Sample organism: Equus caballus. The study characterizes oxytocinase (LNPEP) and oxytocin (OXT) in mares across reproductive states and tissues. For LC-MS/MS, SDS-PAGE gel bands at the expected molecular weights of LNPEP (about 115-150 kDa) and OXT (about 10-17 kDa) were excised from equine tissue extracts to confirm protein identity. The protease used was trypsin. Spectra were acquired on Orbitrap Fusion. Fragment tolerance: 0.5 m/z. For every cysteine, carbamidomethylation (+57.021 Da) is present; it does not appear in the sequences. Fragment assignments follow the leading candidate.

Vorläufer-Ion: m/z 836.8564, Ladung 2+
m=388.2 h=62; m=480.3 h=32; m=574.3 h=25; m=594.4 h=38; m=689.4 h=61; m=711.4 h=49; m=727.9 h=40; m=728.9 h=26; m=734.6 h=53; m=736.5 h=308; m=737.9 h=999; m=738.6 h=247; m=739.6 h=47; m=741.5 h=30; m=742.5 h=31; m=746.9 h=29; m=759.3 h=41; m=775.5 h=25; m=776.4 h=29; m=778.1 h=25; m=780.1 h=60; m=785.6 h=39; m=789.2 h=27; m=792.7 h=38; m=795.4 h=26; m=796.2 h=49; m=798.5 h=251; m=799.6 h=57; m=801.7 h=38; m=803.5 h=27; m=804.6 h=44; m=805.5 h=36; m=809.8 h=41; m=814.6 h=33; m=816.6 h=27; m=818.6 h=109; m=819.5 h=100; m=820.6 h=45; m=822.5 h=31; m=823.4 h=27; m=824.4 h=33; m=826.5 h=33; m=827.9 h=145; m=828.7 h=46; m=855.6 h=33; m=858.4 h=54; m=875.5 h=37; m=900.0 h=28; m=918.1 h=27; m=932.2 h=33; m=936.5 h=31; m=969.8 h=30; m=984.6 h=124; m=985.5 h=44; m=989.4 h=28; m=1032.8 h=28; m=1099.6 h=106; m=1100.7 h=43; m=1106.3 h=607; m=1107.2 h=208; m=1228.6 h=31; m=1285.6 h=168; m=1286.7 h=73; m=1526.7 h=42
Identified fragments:
ion	m/z
b3	388.2
y4	480.3
b5	574.3
y5	594.4
b6	689.4
y12++	736.5
y6	741.5
y13++	780.1
y7	798.5
y7 iso1	799.6
precursor-H2O++	827.9
b7-NH3	858.4
b7	875.5
y8	984.6
y8 iso1	985.5
y9	1099.6
y9 iso1	1100.7
y10	1228.6
y11	1285.6
y11 iso1	1286.7
b13	1526.7
Sequence: NSWGEDWGM[+15.9949]NGYIK [0.99]
PTMs: oxidation on M9; Elemental formula: C74H101N19O24S; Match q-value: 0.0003; Protein match: Cathepsin L (CTSL, F7BZ41); Position in protein: 299-312